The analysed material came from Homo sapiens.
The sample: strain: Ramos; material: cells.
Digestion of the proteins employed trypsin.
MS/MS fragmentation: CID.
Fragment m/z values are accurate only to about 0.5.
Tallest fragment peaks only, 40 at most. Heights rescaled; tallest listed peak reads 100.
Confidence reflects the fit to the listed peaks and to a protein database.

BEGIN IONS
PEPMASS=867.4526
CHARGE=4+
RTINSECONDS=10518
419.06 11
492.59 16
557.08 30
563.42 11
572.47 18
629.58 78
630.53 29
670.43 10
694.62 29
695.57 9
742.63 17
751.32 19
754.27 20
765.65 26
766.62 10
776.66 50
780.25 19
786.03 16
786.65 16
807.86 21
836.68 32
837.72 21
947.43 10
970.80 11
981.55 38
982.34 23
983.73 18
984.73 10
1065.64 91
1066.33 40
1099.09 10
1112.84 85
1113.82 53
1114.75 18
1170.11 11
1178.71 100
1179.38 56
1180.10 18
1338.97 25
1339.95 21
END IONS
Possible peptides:
- [+304.2071]-EFLAAM[+15.9949]EPEPAPAPAPEEWLDILGNGLLR, highly likely, 90%
Chemical formula: C152[13C]7H245N35[15N]2O47S | Theoretical neutral mass: 3465.7815 Da | Precursor mass error: -0.1 ppm | Backbone bonds with an ion: 11 of 28 | Species: Homo sapiens | Neutral mass: 3465.781 Da | Residues whose order the peaks leave open: E1-L3, P8-E9, P10-A11, P12-L20, D21-I22, N25-R29
Peaks accounted for: b7 at 1112.84, y6 at 629.58, b7 13C at 1113.82, b5 at 836.68, b7^2 at 557.08, b3 at 694.62, y6 13C at 630.53, b4 at 765.65, b9 at 1338.97, b9 13C at 1339.95, b11^2 at 754.27, b6 at 983.73, y5 at 572.47, y7 at 742.63, b6^2 at 492.59, y9 at 970.80, b5^2 at 419.06, b2-H2O at 563.42, b4 13C at 766.62, b6 13C at 984.73, b3 13C at 695.57